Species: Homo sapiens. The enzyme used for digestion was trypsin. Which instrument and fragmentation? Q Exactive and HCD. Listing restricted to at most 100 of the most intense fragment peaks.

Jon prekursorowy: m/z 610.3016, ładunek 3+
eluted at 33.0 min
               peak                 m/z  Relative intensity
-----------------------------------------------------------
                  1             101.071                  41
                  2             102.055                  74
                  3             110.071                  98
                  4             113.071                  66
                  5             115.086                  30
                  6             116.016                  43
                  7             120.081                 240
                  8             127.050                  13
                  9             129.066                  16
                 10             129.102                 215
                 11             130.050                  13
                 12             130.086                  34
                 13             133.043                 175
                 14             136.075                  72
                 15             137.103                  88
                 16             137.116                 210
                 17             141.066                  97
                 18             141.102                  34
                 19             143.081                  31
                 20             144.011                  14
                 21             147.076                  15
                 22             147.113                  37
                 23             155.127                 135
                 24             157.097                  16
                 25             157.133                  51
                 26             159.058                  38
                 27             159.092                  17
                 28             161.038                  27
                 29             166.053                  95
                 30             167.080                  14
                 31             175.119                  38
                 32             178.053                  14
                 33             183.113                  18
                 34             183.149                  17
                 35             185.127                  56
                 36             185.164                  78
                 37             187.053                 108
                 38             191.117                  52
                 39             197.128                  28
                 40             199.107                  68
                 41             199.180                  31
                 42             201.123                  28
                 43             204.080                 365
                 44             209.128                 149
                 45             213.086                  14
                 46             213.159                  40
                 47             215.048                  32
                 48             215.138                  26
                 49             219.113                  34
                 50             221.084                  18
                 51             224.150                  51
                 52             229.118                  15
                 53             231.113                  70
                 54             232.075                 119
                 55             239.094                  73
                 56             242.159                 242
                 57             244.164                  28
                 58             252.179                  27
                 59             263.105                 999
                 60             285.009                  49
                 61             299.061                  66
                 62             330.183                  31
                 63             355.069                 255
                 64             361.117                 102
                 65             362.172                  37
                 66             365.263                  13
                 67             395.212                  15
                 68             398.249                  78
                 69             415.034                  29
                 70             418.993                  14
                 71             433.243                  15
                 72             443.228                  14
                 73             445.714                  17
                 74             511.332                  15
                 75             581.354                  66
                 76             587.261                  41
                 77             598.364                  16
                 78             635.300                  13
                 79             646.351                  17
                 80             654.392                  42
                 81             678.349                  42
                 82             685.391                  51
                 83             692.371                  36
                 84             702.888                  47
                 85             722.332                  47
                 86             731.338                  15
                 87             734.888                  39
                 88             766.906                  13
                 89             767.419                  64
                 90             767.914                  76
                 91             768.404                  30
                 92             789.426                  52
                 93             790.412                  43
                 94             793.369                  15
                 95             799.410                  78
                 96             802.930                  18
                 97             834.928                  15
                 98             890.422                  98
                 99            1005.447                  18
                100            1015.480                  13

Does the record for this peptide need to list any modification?
Yes, the peptide carries carbamidomethylation on C1, a heavy SILAC label on R6, oxidation on M8 and a heavy SILAC label on K16.

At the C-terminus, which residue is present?
K (lysine).

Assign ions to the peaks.
155.127,y1 +K[+8.0142]
242.159,y2 +S
398.249,y4 +GV
511.332,y5 +L
598.364,y6 +S
685.391,y7 +S
678.349,y12²⁺
734.888,y13²⁺ +I
799.410,y14²⁺ +E
834.928,y15²⁺ +A
232.075,b2 +C[+57.0215]A
361.117,b3 +E
137.116,y1-H2O
224.150,y2-H2O
113.071,y2-NH3²⁺
191.117,y4-NH3²⁺
646.351,y12-CH4SO²⁺
702.888,y13-CH4SO²⁺
767.419,y14-CH4SO²⁺
790.412,y14-H2O²⁺
802.930,y15-CH4SO²⁺
133.043,a1
204.080,a2
102.055,E immonium
767.914,y14-CH4SO²⁺+i

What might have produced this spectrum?
1. C[+57.0215]AEIDR[+10.0083]EM[+15.9949]ISSLGVSK[+8.0142] (confident, 99%)

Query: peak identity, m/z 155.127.
It is y1 at m/z 155.127: the last residue (K), charge 1+.

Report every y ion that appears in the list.
y1, y2, y4, y5, y6, y7, y12, y13, y14 and y15.

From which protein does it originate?
DNA repair protein RAD50 (RAD50, Q92878), residues 133 to 148.